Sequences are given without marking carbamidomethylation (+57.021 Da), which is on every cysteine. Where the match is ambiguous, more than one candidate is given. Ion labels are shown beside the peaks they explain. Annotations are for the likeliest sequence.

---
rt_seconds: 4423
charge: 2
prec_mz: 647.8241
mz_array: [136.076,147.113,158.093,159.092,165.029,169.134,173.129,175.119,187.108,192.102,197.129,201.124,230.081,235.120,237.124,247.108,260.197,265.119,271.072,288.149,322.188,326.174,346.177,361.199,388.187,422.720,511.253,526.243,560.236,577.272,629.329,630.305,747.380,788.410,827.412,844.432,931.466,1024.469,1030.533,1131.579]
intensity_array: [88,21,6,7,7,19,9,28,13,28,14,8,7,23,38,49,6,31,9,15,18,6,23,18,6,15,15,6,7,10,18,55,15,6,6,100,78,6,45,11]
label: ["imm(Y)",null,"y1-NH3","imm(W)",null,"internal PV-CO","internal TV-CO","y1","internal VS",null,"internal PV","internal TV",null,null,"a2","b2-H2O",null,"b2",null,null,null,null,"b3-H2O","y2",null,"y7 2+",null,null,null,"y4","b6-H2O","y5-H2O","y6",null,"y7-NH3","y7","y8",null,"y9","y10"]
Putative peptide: YTVSPVASEWR (99%)
Modified residues: none | Theoretical neutral mass: 1293.6354 Da | Precursor mass error: -1.3 ppm | Matched intensity: 79% | Cleavages seen: 8 of 10 | Measured neutral mass: 1293.634 Da | Peptide ends: one end was not made by the enzyme | Residues whose order the peaks leave open: V6-A7, S8-E9

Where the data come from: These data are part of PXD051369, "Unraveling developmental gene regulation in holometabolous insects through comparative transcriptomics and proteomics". Sampled organism(s): Bombyx mori. Recorded for this sample: material: whole animal; time: egg, freshly laid (white); stage: egg. Peptides were produced with trypsin as the protease. Instrument used: Orbitrap Exploris 480. Fragmentation used: HCD.